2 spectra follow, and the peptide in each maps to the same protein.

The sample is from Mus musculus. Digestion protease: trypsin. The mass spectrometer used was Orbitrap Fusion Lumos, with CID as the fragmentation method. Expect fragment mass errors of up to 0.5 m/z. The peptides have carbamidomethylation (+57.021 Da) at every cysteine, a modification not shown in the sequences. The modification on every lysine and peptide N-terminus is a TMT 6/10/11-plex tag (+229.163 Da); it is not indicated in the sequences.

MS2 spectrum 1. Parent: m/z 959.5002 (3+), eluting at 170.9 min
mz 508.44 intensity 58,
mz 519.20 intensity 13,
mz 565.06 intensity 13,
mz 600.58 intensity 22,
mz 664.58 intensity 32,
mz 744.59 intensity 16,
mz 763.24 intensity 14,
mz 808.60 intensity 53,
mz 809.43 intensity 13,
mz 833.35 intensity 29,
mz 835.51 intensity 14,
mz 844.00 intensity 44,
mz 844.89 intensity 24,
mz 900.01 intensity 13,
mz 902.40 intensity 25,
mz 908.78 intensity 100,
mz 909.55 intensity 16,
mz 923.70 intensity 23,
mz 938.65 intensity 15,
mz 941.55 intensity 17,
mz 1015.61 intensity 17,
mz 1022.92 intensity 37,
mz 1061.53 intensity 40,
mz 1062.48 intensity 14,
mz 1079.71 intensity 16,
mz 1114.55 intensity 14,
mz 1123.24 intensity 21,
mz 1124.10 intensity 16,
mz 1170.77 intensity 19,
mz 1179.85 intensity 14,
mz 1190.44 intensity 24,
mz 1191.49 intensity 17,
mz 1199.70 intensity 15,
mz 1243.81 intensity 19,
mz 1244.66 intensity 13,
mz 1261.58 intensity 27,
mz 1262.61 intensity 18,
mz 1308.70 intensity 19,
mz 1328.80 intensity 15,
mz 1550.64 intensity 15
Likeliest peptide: KLEADLAQCQAEVENSIQESR
Assignment confidence: 99%
Fragment assignments: 519.20 y4+, 833.35 y7+, 1061.53 y9+, 1190.44 y10+, 1261.58 y11+, 1015.61 b5+, 508.44 b5++, 565.06 b6++, 1199.70 b7+, 600.58 b7++, 664.58 b8++, 744.59 b9++, 808.60 b10++, 844.00 b11++, 908.78 b12++, 1022.92 b14++, 1079.71 b15++, 1123.24 b16++, 1179.85 b17++, 1243.81 b18++, 1170.77 b17-H2O++, 1114.55 b16-NH3++ or b16-H2O++, 1062.48 y9+ isotope, 1191.49 y10+ isotope, 1262.61 y11+ isotope

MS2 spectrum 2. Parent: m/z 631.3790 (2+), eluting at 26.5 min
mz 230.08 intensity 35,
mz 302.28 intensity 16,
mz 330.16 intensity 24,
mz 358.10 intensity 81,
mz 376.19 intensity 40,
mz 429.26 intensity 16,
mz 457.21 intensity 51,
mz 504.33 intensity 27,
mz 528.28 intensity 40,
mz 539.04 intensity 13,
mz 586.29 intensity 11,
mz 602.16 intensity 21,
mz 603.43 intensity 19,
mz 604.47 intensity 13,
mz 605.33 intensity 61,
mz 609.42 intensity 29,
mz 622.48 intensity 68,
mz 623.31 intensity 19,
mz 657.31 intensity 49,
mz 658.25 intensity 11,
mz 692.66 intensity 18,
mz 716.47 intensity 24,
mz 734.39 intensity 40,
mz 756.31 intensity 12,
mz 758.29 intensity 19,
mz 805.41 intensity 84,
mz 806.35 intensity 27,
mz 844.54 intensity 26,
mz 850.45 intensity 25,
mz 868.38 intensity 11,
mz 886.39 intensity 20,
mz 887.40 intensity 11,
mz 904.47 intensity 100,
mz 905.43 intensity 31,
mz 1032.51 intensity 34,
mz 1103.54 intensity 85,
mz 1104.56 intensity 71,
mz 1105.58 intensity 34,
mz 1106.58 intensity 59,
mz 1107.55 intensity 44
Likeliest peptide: QVAETQK
Assignment confidence: 99%
Fragment assignments: 376.19 y1+, 504.33 y2+, 605.33 y3+, 734.39 y4+, 805.41 y5+, 904.47 y6+, 358.10 b1+, 457.21 b2+, 528.28 b3+, 657.31 b4+, 758.29 b5+, 886.39 b6+, 868.38 b6-H2O+, 330.16 a1+, 429.26 a2+, 622.48 parent-H2O++, 658.25 b4+ isotope, 806.35 y5+ isotope, 905.43 y6+ isotope

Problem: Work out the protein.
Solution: Myosin, heavy polypeptide 13, skeletal muscle (Myh13, B1AR69).